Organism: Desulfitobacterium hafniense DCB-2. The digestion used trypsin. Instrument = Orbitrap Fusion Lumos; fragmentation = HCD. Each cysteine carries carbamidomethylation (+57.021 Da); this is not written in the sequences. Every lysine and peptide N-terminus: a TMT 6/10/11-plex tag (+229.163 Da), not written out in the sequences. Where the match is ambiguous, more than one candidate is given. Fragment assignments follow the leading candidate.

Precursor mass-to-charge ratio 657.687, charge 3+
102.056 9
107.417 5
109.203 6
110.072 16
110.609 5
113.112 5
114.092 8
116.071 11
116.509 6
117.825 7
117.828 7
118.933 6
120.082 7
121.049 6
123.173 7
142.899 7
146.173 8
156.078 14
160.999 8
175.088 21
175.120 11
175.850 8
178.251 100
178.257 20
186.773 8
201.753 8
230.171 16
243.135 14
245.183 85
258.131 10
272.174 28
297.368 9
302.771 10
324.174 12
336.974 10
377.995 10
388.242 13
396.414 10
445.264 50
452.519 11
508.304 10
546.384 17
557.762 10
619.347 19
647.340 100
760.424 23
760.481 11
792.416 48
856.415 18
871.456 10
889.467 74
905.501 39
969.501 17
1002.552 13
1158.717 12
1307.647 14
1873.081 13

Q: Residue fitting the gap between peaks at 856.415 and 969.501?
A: The residue matching the gap of 113.086 is leucine or isoleucine (L/I), residue mass 113.084.

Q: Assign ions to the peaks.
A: immonium E (102.056) | immonium H (110.072) | y1+ (175.120) | intact tag (230.171) | internal IE (243.135) | y2+ (272.174) | b2+ (388.242) | b3+ (445.264) | y4+ (508.304) | a4+ (619.347) | b4+ (647.340) | b5+ (760.424) | y14++ (792.416) | y8+ (856.415) | b6-H2O+ (871.456) | b6+ (889.467) | y9-CH4SO+ (905.501) | y9+ (969.501) | b7+ (1002.552)

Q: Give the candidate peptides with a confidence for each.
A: GTGW[Oxidation]IEILGSGM[Oxidation]VHPR
Certainty: fairly confident